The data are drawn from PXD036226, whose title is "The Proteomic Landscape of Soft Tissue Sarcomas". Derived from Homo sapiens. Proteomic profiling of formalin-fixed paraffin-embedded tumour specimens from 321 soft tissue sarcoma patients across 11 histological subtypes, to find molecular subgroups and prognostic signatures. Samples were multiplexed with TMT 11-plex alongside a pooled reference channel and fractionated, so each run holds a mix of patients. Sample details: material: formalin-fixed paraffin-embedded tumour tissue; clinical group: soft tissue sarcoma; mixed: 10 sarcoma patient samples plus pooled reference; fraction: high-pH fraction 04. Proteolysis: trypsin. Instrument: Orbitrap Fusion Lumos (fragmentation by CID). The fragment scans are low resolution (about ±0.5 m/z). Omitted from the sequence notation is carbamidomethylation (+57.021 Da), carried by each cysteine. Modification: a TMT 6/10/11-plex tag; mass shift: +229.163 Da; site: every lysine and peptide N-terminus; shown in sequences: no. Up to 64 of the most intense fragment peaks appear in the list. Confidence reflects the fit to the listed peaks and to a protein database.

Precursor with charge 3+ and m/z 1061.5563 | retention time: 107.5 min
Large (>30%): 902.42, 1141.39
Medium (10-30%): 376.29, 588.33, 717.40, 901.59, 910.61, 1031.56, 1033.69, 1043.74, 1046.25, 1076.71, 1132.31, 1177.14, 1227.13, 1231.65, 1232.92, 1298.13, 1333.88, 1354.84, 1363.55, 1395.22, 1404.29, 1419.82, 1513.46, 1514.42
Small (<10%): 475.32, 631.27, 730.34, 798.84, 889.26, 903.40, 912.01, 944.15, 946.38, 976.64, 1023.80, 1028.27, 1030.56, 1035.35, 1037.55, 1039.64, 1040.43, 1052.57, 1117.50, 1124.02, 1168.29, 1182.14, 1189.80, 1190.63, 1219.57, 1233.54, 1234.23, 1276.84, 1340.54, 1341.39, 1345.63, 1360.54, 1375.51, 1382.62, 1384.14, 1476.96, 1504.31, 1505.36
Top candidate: DATNVGDEGGFAPNILENSEALELVK and a sodium ion in place of a proton (+21.982 Da), position not fixed by the fragments
Assignment confidence: very likely
Source protein: Gamma-enolase (ENO2, P09104); Taxon: Homo sapiens
Fragment matches: 1141.39 y19^2+ or b20^2+ | 902.42 b7 | 1298.13 b23^2+ | 1354.84 b24^2+ | 910.61 y14^2+ | 1419.82 y25^2+ | 1033.69 b18^2+ | 1227.13 y21^2+ | 1177.14 b21^2+ | 1132.31 y19-H2O^2+ or b20-H2O^2+ | 1031.56 b8 | 901.59 y6 | 1333.88 y23^2+ | 588.33 y3 | 1404.29 b25^2+ | 1363.55 b12 | 1076.71 y18^2+ | 717.40 y4 | 376.29 y1 | 1395.22 b25-H2O^2+ | 1231.65 y9 | 1117.50 a10 or y8 | 976.64 b17^2+ | 730.34 b5 | 1276.84 y22^2+ | 1168.29 b21-H2O^2+ | 1384.14 y24^2+ | 475.32 y2 | 631.27 b4 | 1030.56 y7 | 1382.62 y10 | 1233.54 b22^2+ | 903.40 b7 13C